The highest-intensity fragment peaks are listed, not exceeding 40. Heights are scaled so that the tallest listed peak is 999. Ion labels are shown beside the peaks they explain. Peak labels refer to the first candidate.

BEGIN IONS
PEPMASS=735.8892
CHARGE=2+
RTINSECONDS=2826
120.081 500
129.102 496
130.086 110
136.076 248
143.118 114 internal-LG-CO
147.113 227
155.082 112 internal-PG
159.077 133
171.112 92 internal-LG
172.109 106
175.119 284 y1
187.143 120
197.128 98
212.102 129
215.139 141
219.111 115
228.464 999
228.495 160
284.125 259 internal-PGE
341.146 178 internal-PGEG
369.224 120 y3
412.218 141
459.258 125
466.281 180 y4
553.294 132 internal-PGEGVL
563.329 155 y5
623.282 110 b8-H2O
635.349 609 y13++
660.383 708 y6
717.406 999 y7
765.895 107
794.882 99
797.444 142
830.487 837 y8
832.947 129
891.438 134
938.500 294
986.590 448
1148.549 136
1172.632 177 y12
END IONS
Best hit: GGSPGEGVLGPPPPPR
ID confidence: 0.99
Chemical formula: C65H103N19O20; Theoretical neutral mass: 1469.7627 Da; Cleavages seen: 9 of 15; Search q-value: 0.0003; Source protein: Integrator complex subunit 5 (INTS5, Q6P9B9); Measured neutral mass: 1469.764 Da

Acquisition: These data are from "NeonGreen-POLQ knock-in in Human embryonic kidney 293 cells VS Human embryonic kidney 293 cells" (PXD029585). Material from Homo sapiens was analysed. Digested with trypsin. Instrument: Orbitrap Exploris 480 (fragmentation by HCD).